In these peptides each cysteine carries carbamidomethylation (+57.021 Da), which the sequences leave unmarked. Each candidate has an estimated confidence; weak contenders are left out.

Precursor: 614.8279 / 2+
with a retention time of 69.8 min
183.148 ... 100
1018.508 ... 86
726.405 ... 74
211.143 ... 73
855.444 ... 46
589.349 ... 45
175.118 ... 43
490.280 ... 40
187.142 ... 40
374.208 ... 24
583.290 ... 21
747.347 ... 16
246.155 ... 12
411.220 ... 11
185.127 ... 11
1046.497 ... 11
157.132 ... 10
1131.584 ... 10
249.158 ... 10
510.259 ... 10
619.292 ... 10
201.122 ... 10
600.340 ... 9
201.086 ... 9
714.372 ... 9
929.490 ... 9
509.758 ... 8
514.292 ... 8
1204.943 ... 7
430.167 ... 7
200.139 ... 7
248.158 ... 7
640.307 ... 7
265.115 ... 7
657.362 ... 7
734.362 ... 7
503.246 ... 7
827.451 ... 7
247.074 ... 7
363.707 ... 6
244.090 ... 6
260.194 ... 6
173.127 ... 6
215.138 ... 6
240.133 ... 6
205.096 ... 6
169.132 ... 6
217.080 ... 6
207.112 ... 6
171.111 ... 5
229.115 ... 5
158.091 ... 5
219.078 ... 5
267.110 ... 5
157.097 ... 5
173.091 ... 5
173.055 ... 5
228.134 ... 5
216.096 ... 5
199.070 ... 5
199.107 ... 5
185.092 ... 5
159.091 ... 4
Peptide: PLYEHVMIAR
Chance of being right: 0.99
Chemical formula: C56H89N15O14S | Theoretical neutral mass: 1227.6434 Da | Precursor error: -1.8 ppm | Backbone bonds with an ion: 8 of 9 | Stretches of unproven order: M7-I8
Labelled peaks: 183.148 (a_2), 1018.508 (y_8), 726.405 (y_6), 211.143 (b_2), 855.444 (y_7), 589.349 (y_5), 175.118 (y_1), 490.280 (y_4), 374.208 (b_3), 246.155 (y_2), 185.127 (int. IA), 157.132 (int. IA-CO), 1131.584 (y_9), 510.259 (y_8²⁺ isotope), 509.758 (y_8²⁺), 430.167 (int. YEH), 640.307 (b_5), 503.246 (b_4), 363.707 (y_6²⁺), 158.091 (y_1-NH3)

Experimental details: Proteins were cut into peptides with trypsin. For these measurements the instrument was Q Exactive.